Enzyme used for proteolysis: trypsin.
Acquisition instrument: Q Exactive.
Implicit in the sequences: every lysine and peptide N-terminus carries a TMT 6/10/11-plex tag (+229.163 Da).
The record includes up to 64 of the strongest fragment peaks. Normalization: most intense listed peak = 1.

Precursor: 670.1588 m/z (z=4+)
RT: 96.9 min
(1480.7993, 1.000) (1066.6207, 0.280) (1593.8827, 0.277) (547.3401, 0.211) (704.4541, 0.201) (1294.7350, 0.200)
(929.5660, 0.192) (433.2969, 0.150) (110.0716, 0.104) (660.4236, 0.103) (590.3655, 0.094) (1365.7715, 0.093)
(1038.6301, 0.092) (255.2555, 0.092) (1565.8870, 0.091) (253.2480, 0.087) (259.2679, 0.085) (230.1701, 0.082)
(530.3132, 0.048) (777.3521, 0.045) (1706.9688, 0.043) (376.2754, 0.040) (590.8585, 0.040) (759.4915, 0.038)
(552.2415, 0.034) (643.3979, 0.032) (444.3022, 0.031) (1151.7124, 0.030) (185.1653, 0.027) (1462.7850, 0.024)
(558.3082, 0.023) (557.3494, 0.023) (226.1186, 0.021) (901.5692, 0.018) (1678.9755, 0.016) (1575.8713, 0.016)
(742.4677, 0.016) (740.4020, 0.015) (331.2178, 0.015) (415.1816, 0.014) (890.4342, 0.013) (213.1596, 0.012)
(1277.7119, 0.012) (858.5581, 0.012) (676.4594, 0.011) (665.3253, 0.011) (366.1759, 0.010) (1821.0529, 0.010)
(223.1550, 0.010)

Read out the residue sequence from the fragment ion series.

The precursor at m/z 670.1588, charge 4+, has a neutral mass of 2676.606 Da.

y series | from C-terminus | start H2O + H+ (19.018):
y1 376.2754: +357.2576 = K(+229.16)
y2 433.2969: +57.0215 = G
y3 547.3401: +114.0432 = N
y4 660.4236: +113.0835 = L/I
y5 759.4915: +99.0679 = V
y6 858.5581: +99.0666 = V
Beyond the last y ion, up to the whole peptide (MH+): 1819.06 = an open gap

Reading the b ions from the N-terminus, with a proton (1.007) as the start:
b1 331.2178: +330.2105 = T with the terminal +229.16
b2 444.3022: +113.0844 = L/I
b4 704.4541: +260.1519 = a gap consistent with F + L/I
b6 929.5660: +225.1119 = a gap consistent with P + Q
b7 1066.6207: +137.0547 = H
b9 1294.7350: +228.1143 = a gap consistent with D + L/I, or E + V
b10 1365.7715: +71.0365 = A
b11 1480.7993: +115.0278 = D
b12 1593.8827: +113.0834 = L/I
b13 1706.9688: +113.0861 = L/I

Across the two ladders, b 1706.9688 to the complement of y 858.5581: 113.09 = L/I

These singly charged ions give only part of the sequence: TL[gap 260.1519][gap 225.1119]H[gap 228.1143]ADLLLVVLNGK. I and L are not distinguished.

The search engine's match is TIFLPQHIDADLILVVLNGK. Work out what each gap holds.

- FL: calculated 260.152, observed 260.1519
- PQ: calculated 225.111, observed 225.1119
- ID: calculated 228.111, observed 228.1143
Total: 2676.598 Da calculated, 2676.606 Da from the precursor.

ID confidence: 0.99
Annotated peaks:
* 110.0716 = imm. H
* 185.1653 = internal LV-CO
* 213.1596 = internal LV
* 226.1186 = internal PQ
* 230.1701 = intact tag
* 331.2178 = b1
* 366.1759 = internal HID
* 376.2754 = y1
* 415.1816 = internal IDAD
* 433.2969 = y2
* 444.3022 = b2
* 530.3132 = y3-NH3
* 547.3401 = y3
* 643.3979 = y4-NH3
* 660.4236 = y4
* 676.4594 = a4
* 704.4541 = b4
* 742.4677 = y5-NH3
* 759.4915 = y5
* 858.5581 = y6
* 901.5692 = a6
* 929.5660 = b6
* 1038.6301 = a7
* 1066.6207 = b7
* 1277.7119 = b9-NH3
* 1294.7350 = b9
* 1365.7715 = b10
* 1462.7850 = b11-H2O
* 1480.7993 = b11
* 1565.8870 = a12
* 1575.8713 = b12-H2O
* 1593.8827 = b12
* 1678.9755 = a13
* 1706.9688 = b13